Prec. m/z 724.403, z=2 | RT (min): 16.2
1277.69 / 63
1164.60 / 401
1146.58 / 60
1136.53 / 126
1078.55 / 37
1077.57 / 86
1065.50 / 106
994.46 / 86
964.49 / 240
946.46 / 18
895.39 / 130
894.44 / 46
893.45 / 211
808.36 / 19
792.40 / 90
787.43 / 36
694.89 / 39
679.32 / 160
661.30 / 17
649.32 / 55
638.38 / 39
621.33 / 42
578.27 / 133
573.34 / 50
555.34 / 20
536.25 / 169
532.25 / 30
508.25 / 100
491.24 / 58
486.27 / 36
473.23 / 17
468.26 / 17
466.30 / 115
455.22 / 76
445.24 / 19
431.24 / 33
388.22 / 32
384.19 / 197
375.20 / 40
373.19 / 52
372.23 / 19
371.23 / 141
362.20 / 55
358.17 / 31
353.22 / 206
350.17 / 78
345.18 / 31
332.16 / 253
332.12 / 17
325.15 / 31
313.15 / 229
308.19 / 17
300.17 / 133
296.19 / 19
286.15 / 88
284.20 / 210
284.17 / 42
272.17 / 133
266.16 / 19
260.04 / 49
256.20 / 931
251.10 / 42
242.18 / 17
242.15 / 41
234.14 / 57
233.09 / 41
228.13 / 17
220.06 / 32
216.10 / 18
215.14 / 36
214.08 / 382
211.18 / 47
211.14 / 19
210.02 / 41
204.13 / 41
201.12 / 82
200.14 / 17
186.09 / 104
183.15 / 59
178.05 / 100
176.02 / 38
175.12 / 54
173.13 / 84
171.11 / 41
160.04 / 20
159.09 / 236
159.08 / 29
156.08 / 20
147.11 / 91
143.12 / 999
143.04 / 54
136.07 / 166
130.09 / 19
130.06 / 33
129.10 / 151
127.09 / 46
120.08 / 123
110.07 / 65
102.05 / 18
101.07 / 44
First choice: [Carbamidomethyl]-LLSLATLTSEQSK
Confidence in the match: 0.80
Precursor neutral mass: 1446.791 Da
Interpreted peaks:
147.11 y1 +K
234.14 y2 +S
362.20 y3 +Q
578.27 y5 +SE
679.32 y6 +T
792.40 y7 +L
893.45 y8 +T
964.49 y9 +A
1077.57 y10 +L
1164.60 y11 +S
1277.69 y12 +L
171.11 b1 +[Carbamidomethyl]-L
284.20 b2 +L
371.23 b3 +S
555.34 b5 +LA
129.10 y1-H2O
130.09 y1-NH3
345.18 y3-NH3
473.23 y4-H2O
1146.58 y11-H2O
353.22 b3-H2O
466.30 b4-H2O
638.38 b6-H2O
143.12 a1
256.20 a2
173.13 int(LS-CO)
201.12 int(LS)
215.14 int(TL)
216.10 int(QS)
101.07 imm. Q
102.05 imm. E

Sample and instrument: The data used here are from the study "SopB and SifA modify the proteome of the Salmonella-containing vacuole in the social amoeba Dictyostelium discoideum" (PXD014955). The study covers Dictyostelium discoideum and Salmonella enterica subsp. enterica serovar Typhimurium str. 14028S. Sample details: fraction: gel slice 6. Enzyme: trypsin. Run on Q Exactive, fragmented with HCD.